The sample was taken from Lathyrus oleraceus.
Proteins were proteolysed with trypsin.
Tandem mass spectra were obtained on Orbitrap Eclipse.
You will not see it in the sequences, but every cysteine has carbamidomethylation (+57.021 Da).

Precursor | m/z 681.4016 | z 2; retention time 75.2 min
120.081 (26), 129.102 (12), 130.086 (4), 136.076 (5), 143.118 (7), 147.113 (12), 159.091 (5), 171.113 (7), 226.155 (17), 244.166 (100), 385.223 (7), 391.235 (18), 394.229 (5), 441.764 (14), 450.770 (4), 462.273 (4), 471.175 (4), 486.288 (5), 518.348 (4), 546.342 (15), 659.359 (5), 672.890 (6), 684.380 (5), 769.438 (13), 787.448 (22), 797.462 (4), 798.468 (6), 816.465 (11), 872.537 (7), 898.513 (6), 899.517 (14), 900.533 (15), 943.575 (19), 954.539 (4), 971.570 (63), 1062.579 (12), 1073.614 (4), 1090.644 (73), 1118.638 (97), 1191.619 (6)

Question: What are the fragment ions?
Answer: 147.113 y1, 244.166 y2, 391.235 y3, 462.273 y4, 816.465 y8, 546.342 b4, 787.448 b7, 394.229 b7²⁺, 900.533 b8, 450.770 b8²⁺, 971.570 b9, 486.288 b9²⁺, 1118.638 b10, 129.102 y1-H2O, 130.086 y1-NH3, 226.155 y2-H2O, 769.438 b7-H2O, 385.223 b7-H2O²⁺, 441.764 b8-H2O²⁺, 954.539 b9-NH3, 518.348 a4, 872.537 a8, 943.575 a9, 1090.644 a10, 672.890 precursor-NH3²⁺, 120.081 Imm-F, 136.076 Imm-Y

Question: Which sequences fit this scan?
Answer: RLYIPGSLAFPK
Est. probability: 99%
Also possible: none